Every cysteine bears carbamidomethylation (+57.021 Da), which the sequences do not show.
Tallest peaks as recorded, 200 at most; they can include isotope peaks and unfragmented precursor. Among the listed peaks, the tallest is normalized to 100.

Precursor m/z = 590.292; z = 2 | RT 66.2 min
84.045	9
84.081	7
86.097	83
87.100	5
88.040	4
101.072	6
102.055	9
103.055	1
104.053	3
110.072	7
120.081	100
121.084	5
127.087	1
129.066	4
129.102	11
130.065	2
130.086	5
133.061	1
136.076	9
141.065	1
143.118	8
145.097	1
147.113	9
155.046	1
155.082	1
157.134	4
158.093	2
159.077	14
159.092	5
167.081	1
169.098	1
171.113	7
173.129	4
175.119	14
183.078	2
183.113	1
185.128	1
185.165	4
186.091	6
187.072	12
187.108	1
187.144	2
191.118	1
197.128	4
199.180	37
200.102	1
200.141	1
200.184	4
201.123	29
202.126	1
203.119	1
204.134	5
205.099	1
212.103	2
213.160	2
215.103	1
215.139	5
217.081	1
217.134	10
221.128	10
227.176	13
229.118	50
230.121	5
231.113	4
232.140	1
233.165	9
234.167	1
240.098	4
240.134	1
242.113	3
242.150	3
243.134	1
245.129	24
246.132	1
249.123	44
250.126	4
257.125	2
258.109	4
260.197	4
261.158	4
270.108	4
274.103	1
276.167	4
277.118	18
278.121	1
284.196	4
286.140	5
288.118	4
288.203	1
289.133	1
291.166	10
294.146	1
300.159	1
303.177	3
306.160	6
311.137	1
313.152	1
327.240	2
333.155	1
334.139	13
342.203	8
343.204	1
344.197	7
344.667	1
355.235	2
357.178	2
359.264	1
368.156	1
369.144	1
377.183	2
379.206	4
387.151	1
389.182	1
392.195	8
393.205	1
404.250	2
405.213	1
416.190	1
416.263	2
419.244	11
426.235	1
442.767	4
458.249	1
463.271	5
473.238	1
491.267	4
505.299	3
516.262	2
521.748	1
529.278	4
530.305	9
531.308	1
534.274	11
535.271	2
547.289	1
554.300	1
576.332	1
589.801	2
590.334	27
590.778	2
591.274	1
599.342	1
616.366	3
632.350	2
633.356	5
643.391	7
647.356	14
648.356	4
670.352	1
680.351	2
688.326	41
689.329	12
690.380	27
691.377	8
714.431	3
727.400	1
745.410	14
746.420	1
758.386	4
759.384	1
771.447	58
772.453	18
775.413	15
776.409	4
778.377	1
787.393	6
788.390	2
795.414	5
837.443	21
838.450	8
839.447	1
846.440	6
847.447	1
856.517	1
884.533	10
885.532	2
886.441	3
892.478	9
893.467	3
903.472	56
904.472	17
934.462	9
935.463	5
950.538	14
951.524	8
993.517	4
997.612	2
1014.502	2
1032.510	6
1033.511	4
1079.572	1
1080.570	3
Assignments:
y1	175.119
y2	306.160
y3	419.244
y4	534.274
y5	647.356
y6	775.413
y7	846.440
y8	903.472
y9	1032.510
b2	277.118
b3	334.139
y1-NH3	158.093
y2-NH3	289.133
y4-H2O	516.262
y6-NH3	758.386
y6-H2O 2+	379.206
y8-NH3	886.441
y9-H2O	1014.502
a2	249.123
EGA-H2O internal	240.098
GAQ internal	257.125
EGA internal	258.109
LDI internal	342.203
QLD internal	357.178
immonium E-H2O	84.045
immonium L/I	86.097
immonium D	88.040
immonium Q	101.072
immonium E	102.055
immonium M	104.053
immonium F	120.081
immonium L/I M+1	87.100
immonium F M+1	121.084
a2 M+1	250.126
b2 M+1	278.121
LDI internal M+1	343.204
y5 M+1	648.356
y6-NH3 M+1	759.384
y7 M+1	847.447
y8 M+1	904.472
y9 M+1	1033.511
Putative peptide: FEGAQLDIMR
Estimated confidence: confident
Could also be: -
Formula: C51H82N14O16S | Calculated monoisotopic mass: 1178.5754 Da | Intensity explained: 37% | Bonds covered: 9 of 9 | Protein match: 3-methyl-2-oxobutanoate hydroxymethyltransferase (panB, A0ABX6ELF8)
Looks chimeric with: FPFVPADETR/2 at m/z 589.79, with b2 245.129, y2 276.167, b3 392.195, b4 491.267, y5 591.274, y6 688.326, y7 787.393, y8 934.462

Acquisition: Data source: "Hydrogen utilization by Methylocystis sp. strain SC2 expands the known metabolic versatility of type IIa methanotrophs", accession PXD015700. Sample origin: Methylocystis hydrogenophila. The proteins underwent trypsin digestion. For these measurements the instrument was Q Exactive.